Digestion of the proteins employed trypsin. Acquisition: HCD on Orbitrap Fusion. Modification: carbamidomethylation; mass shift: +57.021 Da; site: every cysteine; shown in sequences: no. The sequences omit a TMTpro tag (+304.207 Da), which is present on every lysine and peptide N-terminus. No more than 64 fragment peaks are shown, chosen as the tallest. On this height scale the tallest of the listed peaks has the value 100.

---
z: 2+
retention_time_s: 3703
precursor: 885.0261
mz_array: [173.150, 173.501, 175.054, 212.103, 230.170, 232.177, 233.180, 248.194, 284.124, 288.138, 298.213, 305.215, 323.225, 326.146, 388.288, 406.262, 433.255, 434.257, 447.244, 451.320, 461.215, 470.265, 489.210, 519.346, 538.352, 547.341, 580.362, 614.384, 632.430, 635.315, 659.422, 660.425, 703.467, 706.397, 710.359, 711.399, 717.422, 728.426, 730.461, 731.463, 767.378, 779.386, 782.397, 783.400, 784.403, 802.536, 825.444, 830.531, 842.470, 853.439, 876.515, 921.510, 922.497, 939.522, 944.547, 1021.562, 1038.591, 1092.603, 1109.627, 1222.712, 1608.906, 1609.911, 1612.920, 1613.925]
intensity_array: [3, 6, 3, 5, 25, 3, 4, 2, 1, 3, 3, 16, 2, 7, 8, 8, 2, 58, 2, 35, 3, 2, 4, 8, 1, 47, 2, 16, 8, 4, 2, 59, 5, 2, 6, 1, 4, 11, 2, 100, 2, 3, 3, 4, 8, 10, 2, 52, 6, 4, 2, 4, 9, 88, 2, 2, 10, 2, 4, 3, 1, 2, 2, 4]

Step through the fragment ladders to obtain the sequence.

Since the precursor at m/z 885.0261 has charge 2+, its neutral mass is 1768.038 Da.

The y ions, taken from the C-terminus, build up from water plus a proton (19.018):
y1 451.320: +432.302 = K(+304.21)
y2 614.384: +163.064 = Y
y3 728.426: +114.042 = N
y4 842.470: +114.044 = N
y5 939.522: +97.052 = P
y6 1038.591: +99.069 = V
y7 1109.627: +71.036 = A
y8 1222.712: +113.085 = L/I
From the last y ion up to MH+: 546.33 = possibly E + L/I, after taking off the terminal +304.21 (order not shown)

b ions: N-terminus first, starting mass one proton (1.007):
b1 434.257: +433.250 = E with the terminal +304.21
b2 547.341: +113.084 = L/I
b3 660.425: +113.084 = L/I
b4 731.463: +71.038 = A
b5 830.531: +99.068 = V

The peptide comes out as ELLAVPNNYK, calculated mass 1768.038 Da. These steps cannot tell L from I.

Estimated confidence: secure
Matched peaks:
int. PN: 212.103
int. LLA: 298.213
whole tag: 305.215
int. PNN: 326.146
a1: 406.262
b1: 434.257
y1: 451.320
y5^2: 470.265
int. PNNY: 489.210
a2: 519.346
b2: 547.341
y2: 614.384
a3: 632.430
b3: 660.425
a4: 703.467
y3-17: 711.399
y3: 728.426
b4: 731.463
a5: 802.536
y4-17: 825.444
b5: 830.531
y4: 842.470
precursor-17^2: 876.515
y5-17: 922.497
y5: 939.522
y6-17: 1021.562
y6: 1038.591
y7-17: 1092.603
y7: 1109.627
y8: 1222.712